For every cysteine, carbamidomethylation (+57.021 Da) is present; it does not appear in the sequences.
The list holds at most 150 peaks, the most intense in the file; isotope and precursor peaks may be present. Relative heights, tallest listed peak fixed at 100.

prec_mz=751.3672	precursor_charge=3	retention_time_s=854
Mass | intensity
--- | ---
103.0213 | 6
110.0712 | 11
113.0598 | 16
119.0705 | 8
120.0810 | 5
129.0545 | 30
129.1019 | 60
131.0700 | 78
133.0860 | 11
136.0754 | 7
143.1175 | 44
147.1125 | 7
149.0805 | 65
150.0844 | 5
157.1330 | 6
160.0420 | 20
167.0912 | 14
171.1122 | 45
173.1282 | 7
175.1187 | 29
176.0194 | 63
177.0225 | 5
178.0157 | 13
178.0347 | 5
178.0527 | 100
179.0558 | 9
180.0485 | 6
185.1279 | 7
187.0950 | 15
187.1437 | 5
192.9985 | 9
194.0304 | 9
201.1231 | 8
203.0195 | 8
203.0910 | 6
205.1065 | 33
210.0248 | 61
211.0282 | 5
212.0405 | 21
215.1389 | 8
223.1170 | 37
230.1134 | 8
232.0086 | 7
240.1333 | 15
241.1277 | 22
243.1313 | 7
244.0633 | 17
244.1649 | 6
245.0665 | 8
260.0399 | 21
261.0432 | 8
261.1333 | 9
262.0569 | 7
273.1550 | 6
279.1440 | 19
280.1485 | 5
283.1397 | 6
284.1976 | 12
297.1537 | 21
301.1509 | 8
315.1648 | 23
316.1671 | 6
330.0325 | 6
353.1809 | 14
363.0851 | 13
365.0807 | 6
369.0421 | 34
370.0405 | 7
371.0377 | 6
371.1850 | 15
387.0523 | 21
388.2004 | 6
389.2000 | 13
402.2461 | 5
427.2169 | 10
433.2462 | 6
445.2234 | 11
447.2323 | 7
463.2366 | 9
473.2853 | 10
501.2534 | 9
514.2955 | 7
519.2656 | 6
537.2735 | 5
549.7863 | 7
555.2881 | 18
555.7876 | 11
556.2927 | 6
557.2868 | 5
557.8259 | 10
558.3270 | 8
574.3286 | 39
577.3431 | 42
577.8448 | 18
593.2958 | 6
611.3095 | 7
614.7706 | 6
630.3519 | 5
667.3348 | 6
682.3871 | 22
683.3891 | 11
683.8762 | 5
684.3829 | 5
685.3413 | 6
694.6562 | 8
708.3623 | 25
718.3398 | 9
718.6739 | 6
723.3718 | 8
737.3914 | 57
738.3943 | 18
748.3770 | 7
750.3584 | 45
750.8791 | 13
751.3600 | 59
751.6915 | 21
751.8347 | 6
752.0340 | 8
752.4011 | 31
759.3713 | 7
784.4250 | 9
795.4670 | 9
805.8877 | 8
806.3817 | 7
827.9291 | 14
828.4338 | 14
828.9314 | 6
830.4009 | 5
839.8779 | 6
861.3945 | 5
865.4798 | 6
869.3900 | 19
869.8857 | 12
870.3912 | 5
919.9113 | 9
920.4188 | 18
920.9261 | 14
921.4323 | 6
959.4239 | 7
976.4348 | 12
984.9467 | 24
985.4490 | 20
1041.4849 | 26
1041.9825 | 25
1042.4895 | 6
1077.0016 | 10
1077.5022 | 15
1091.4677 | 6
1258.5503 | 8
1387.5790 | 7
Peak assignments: 175.1187 is y1+ | 402.2461 is y3+ | 473.2853 is y4+ | 574.3286 is y5+ | 737.3914 is y6+ | 865.4798 is y7+ | 433.2462 is y7++ | 748.3770 is y12++ | 805.8877 is y13++ | 920.4188 is y15++ | 984.9467 is y16++ | 1041.4849 is y17++ | 694.6562 is y17+++ | 1077.0016 is y18++ | 718.3398 is y18+++ | 171.1122 is b2+ | 284.1976 is b3+ | 1258.5503 is b11+ | 1387.5790 is b12+ | 839.8779 is b14++ | 976.4348 is y16-NH3++ | 143.1175 is a2+ | 751.3600 is precursor+++ | 136.0754 is immonium Y | 718.6739 is y18+++ 13C | 738.3943 is y6+ 13C | 751.6915 is precursor+++ 13C | 920.9261 is y15++ 13C | 921.4323 is y15++ 13C2 | 985.4490 is y16++ 13C | 1041.9825 is y17++ 13C | 1042.4895 is y17++ 13C2 | 1077.5022 is y18++ 13C
Match: VALENDDRSEEEKYTAVQR (prob. 99%)
Mods: none; Theoretical neutral mass: 2251.0717 Da; Precursor mass error: +3.6 ppm; Intensity explained: 26%; Backbone bonds with an ion: 13 of 18; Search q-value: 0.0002; From protein: Ataxin-2 (Atxn2, O70305); Position in protein: 427-445; Taxon: Mus musculus; Neutral mass: 2251.080 Da

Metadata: The sample was obtained from Mus musculus. Experimental condition: strain: C57BL/6; material: testis lysate; treatment: anti-TSSK2 immunoprecipitation; extract: co-immunoprecipitation on Protein G beads. Digested with trypsin. Precursors were fragmented using HCD; instrument: Q Exactive HF.